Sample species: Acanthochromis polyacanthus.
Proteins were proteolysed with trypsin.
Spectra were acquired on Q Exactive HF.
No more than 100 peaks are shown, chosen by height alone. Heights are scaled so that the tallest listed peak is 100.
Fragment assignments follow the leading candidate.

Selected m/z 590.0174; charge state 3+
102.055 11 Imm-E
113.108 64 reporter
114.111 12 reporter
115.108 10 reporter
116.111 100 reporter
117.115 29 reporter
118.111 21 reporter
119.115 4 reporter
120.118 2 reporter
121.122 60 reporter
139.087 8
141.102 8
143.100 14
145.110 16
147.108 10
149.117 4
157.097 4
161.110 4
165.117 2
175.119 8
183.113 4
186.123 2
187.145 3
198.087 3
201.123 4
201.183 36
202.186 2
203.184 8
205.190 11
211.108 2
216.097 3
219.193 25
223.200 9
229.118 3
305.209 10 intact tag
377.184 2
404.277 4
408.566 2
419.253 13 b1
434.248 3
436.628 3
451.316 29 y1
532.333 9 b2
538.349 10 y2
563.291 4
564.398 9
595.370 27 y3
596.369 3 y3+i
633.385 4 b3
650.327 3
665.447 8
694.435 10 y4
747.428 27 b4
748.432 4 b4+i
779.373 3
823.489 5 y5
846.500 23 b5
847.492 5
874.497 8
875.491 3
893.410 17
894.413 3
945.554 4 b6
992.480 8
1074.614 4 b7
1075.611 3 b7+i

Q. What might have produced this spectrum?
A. [iTRAQ8plex]-NITNVVEVGSK[iTRAQ8plex] (almost certain)

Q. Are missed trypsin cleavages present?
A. None.

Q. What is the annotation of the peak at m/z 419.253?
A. Peak at m/z 419.253, assigned b1: the first residue (N), charge 1+.

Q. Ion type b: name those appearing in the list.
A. b1, b2, b3, b4, b5, b6 and b7.

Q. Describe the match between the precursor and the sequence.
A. The m/z calculates to 590.0190, so the error is -2.7 ppm.